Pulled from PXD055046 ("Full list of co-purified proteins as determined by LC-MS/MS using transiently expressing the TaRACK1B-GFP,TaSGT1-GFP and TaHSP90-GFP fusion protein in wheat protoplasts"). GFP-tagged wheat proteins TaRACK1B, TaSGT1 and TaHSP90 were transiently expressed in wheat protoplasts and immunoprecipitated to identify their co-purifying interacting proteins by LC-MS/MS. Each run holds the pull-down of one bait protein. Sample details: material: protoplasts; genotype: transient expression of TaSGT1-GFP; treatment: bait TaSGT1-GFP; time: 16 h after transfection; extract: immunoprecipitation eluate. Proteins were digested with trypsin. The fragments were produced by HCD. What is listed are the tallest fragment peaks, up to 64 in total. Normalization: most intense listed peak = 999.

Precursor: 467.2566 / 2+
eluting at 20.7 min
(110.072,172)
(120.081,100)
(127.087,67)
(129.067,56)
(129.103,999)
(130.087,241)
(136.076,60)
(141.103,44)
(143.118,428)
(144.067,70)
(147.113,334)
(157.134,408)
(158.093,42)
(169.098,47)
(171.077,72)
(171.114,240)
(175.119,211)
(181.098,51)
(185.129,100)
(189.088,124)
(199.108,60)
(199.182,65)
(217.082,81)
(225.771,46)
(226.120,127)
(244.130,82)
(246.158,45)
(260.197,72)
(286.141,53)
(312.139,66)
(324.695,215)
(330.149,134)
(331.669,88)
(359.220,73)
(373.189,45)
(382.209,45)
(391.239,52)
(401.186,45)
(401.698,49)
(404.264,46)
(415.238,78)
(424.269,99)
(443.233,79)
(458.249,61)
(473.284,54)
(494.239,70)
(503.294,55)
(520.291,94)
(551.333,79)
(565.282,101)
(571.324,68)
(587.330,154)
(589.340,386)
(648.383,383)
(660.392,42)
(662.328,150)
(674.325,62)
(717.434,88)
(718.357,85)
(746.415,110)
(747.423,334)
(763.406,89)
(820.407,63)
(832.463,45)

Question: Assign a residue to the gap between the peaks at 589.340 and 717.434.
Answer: Here the gap is 128.094, a match for lysine (K) with its residue mass of 128.095.

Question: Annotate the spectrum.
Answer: 147.113 = y1+; 260.197 = y2+; 391.239 = y3+; 589.340 = y5+; 717.434 = y6+; 359.220 = y6++; 832.463 = y7+; 217.082 = b2+; 674.325 = b6+; 129.103 = y1-H2O+; 130.087 = y1-NH3+; 571.324 = y5-H2O+; 189.088 = a2+; 458.249 = precursor-H2O++; 312.139 = int(PTM-H2O); 330.149 = int(PTM); 443.233 = int(PTMI)

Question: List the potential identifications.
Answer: TDKPTMIK
Estimated confidence: near certain

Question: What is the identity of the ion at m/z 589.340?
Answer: The ion y5+ gives the peak at m/z 589.340; it corresponds to the last 5 residues (PTMIK), charge 1+.

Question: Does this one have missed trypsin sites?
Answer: No, none.

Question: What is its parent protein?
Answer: transketolase (LOC123165497, A0A3B6TID0), residues 319 to 326; the same sequence is also encoded elsewhere (other genes: 2).